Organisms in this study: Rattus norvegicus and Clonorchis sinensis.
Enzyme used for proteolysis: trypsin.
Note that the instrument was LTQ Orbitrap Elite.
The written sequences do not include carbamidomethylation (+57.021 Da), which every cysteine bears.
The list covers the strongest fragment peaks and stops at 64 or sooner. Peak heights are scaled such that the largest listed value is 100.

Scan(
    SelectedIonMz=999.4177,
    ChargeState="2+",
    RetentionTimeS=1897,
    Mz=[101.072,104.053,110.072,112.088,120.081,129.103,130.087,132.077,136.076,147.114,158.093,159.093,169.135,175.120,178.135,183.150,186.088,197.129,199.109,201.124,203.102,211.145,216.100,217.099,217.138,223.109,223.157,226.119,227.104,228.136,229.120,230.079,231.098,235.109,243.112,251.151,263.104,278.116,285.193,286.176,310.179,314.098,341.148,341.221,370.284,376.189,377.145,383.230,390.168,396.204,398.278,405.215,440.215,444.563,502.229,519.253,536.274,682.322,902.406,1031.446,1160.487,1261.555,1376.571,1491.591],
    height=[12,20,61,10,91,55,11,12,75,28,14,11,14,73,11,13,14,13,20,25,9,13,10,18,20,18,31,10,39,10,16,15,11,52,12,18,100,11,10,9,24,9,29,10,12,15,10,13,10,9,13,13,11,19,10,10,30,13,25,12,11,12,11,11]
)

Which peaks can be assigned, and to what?
104.05 Imm-M, 112.09 Imm-R-NH3, 120.08 Imm-F, 136.08 Imm-Y, 158.09 y1-NH3, 175.12 y1, 201.12 internal DL-CO, 203.10 internal TE-CO, 216.10 internal NT, 229.12 internal DL, 231.10 internal TE, 235.11 a2, 263.10 b2, 278.12 internal YN, 376.19 b3, 405.22 y3, 502.23 y4-NH3, 519.25 y4, 682.32 y5, 902.41 y7, 1031.45 y8, 1160.49 y9, 1261.56 y10, 1376.57 y11, 1491.59 y12

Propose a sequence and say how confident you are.
FDLMDDTEEGYYNTER (0.99)

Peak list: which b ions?
b2 and b3.